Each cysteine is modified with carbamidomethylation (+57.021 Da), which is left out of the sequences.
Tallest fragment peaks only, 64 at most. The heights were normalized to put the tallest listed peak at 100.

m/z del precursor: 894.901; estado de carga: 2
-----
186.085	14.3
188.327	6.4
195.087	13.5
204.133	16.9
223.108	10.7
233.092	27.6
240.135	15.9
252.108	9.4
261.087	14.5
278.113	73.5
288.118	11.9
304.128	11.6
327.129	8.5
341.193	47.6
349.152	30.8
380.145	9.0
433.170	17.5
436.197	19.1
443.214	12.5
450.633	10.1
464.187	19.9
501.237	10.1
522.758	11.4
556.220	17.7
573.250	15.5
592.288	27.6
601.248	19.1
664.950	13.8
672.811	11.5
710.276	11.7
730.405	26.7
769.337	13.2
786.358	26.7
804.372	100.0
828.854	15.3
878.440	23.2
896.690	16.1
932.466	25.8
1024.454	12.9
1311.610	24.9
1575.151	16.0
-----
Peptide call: YNAESYEKPDNHHGK
Confidence in the match: 0.99
Mods: none
Bond coverage: 8 of 14
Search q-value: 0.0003
Neutral mass: 1787.787 Da
Residues the ladder does not order: Y1-N2, S5-E7, P9-D10, N11-H12, G14-K15
Ions assigned: 204.13 y2+ | 341.19 y3+ | 592.29 y5+ | 804.37 y7+ | 932.47 y8+ | 1311.61 y11+ | 278.11 b2+ | 349.15 b3+ | 786.36 y7-H2O+ | 261.09 b2-NH3+ | 710.28 b6-H2O+ | 186.09 int NA | 195.09 int HG | 252.11 int NH | 288.12 int AES | 327.13 int PDN | 380.15 int ESY | 464.19 int PDNH | 601.25 int PDNHH

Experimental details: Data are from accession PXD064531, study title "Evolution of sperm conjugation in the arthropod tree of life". Conditions of this sample: organism: Cuerna striata; material: spermatostyles (pooled from several males); extract: SDS-PAGE gel slice, in-gel tryptic digest; fraction: gel slice 2. Digested with trypsin. Note that the instrument was Orbitrap Fusion Lumos.